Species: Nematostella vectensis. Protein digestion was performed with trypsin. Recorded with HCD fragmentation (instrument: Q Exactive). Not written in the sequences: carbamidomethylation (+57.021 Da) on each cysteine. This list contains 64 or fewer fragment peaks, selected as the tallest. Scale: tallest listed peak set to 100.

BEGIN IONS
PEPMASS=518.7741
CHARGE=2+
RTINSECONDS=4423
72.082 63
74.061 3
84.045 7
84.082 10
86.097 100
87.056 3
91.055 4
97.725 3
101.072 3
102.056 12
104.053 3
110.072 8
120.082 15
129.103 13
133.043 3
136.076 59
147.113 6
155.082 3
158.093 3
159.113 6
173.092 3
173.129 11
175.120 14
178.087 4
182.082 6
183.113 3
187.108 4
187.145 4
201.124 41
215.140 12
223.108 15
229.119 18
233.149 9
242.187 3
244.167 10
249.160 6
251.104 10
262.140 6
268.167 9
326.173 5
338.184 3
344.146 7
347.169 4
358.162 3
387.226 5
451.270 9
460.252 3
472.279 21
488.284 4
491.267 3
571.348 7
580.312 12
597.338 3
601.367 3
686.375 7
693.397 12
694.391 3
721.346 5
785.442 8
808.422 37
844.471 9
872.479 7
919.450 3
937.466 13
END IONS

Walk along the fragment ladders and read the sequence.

Precursor record: m/z 518.7741 | charge 2+ | neutral mass 1035.534 Da.

Reading from the C-terminal end, the y series starts at water plus a proton (19.018):
y1 175.120: +156.102 = R
y2 338.184: +163.064 = Y
y3 451.270: +113.086 = L/I
y4 580.312: +129.042 = E
y5 693.397: +113.085 = L/I
y6 808.422: +115.025 = D
y7 937.466: +129.044 = E
Mass difference, last y ion to MH+: 99.07 = V

Stepping through the b ions from the N-terminus, beginning from a proton (1.007):
b2 229.119: +228.112 = a gap that may be D + L/I, or E + V, or M + P (this step gives no order)
b3 344.146: +115.027 = D

We match the spectrum to VEDLELYR, calculated mass 1035.524 Da. These steps cannot tell L from I.

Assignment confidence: confident
Fragment ions: 86.097 [imm L/I] | 72.082 [imm V] | 136.076 [imm Y] | 201.124 [a2+] | 808.422 [y6+] | 229.119 [b2+] | 175.120 [y1+] | 937.466 [y7+] | 693.397 [y5+] | 102.056 [imm E] | 580.312 [y4+] | 451.270 [y3+] | 344.146 [b3+] | 84.045 [imm E-H2O] | 158.093 [y1-NH3+] | 338.184 [y2+] | 919.450 [y7-H2O+] | 358.162 [internal EDL]